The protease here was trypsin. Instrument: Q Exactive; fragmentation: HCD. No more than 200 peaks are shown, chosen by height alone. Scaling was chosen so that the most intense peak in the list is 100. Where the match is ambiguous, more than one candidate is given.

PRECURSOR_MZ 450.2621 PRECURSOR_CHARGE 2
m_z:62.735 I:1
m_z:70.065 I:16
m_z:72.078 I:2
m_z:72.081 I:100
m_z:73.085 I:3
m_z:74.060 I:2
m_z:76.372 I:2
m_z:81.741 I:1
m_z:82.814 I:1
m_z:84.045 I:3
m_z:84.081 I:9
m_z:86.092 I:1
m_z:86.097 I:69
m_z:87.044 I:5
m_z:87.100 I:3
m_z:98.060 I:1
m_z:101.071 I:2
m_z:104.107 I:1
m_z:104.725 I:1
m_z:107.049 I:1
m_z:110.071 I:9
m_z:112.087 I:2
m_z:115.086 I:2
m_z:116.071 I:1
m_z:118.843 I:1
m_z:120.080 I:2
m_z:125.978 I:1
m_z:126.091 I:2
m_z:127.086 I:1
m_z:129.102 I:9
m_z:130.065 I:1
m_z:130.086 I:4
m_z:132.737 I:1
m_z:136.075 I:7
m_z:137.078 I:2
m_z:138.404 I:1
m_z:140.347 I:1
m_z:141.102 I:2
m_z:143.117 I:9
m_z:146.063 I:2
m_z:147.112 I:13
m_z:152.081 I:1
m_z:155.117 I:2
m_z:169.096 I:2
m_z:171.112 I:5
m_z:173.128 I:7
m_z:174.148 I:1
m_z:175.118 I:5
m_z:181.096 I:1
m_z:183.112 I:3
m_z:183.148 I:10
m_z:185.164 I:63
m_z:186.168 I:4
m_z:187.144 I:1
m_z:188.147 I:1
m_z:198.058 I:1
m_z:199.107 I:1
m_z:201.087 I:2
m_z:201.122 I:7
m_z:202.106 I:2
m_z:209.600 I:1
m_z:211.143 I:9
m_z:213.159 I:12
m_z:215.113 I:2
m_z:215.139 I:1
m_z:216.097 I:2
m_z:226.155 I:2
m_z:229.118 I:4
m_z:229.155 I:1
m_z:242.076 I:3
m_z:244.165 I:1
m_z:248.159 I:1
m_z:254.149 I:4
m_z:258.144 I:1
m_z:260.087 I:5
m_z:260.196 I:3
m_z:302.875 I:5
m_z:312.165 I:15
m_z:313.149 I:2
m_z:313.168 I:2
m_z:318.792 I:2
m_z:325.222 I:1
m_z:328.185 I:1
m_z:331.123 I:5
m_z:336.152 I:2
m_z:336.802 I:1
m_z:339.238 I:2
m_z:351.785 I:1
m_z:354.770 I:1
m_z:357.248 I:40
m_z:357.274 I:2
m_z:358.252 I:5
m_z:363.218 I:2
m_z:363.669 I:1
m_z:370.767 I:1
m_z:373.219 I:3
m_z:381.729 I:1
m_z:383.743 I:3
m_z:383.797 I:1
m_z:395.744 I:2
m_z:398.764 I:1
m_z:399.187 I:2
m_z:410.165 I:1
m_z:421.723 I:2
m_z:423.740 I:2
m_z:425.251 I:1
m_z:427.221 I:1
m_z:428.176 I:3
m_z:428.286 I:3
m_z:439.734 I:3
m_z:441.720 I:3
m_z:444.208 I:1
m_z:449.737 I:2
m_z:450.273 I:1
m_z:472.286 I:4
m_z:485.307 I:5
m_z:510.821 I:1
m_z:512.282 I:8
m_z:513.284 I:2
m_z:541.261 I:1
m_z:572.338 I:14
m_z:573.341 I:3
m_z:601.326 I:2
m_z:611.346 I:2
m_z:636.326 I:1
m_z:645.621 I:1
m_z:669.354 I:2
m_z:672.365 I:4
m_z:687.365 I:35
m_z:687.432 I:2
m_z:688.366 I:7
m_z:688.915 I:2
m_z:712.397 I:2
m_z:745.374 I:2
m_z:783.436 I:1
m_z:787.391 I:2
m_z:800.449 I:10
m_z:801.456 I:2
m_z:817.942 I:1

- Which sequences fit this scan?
  VLDSGAPIK [near certain]

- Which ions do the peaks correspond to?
  70.065 is immonium P, 72.081 is immonium V, 73.085 is immonium V M+1, 84.081 is immonium K-NH3, 86.097 is immonium L/I, 87.100 is immonium L/I M+1, 129.102 is y1-H2O, 130.086 is y1-NH3, 141.102 is int AP-CO, 147.112 is y1, 169.096 is int AP, 183.148 is int PI-CO, 185.164 is a2, 186.168 is a2 M+1, 201.122 is int LD-CO, 211.143 is int PI, 213.159 is b2, 216.097 is int SGA, 229.118 is int LD, 242.076 is int DSG-H2O, 260.087 is int DSG, 260.196 is y2, 313.149 is int SGAP, 328.185 is b3, 331.123 is int DSGA, 339.238 is y3-H2O, 357.248 is y3, 358.252 is y3 M+1, 428.286 is y4, 485.307 is y5, 572.338 is y6, 573.341 is y6 M+1, 669.354 is y7-H2O, 687.365 is y7, 688.366 is y7 M+1, 800.449 is y8, 801.456 is y8 M+1

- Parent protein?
  ATP synthase F(1) complex catalytic subunit beta, mitochondrial (Atp5f1b, P56480), residues 125 to 133.

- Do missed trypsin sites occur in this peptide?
  None.